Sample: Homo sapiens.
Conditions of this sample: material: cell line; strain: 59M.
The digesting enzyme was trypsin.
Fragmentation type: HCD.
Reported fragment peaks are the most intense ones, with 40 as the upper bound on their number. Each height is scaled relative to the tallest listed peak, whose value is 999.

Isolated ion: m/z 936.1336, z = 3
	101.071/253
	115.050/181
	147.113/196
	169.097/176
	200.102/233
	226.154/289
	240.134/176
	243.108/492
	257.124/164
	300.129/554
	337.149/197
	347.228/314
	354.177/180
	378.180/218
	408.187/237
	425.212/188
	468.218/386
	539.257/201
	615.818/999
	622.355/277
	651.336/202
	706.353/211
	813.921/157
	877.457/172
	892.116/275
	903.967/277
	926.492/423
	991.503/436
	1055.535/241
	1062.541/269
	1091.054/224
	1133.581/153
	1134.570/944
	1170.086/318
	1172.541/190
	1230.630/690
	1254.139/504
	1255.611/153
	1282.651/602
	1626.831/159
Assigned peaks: 147.113 (y1 +K), 347.228 (y3 +TV), 877.457 (y8), 991.503 (y9 +N), 1062.541 (y10 +A), 1133.581 (y11 +A), 1230.630 (y12 +P), 615.818 (y12++), 651.336 (y13++ +A), 1626.831 (y16 +PVE), 813.921 (y16++), 926.492 (y18++ +PK), 1055.535 (y20++ +EE), 1091.054 (y21++ +A), 1134.570 (y22++ +S), 1170.086 (y23++ +A), 1254.139 (y25++ +PA), 1282.651 (y26++ +G), 115.050 (b1 +[Carbamyl]-A), 243.108 (b2 +Q), 300.129 (b3 +G), 468.218 (b5 +PA), 539.257 (b6 +A), 1172.541 (b24-NH3++), 169.097 (internal PA), 226.154 (internal PK), 240.134 (internal PAA), 257.124 (internal AAN), 354.177 (internal QGPA), 622.355 (internal PKPVEA), 101.071 (Q immonium)
Peptide candidates:
#1 [Carbamyl]-AQGPAASAEEPKPVEAPAANSDQTVTVK (confident)
Mods: carbamylation on the N-terminus
Chemical formula: C118H192N34O45
Precursor mass error: +0.3 ppm
Explained intensity: 84%
Order not fixed by the main ion series: P4-A5, P11-K12, P13-E15, S21-V25, T26-V27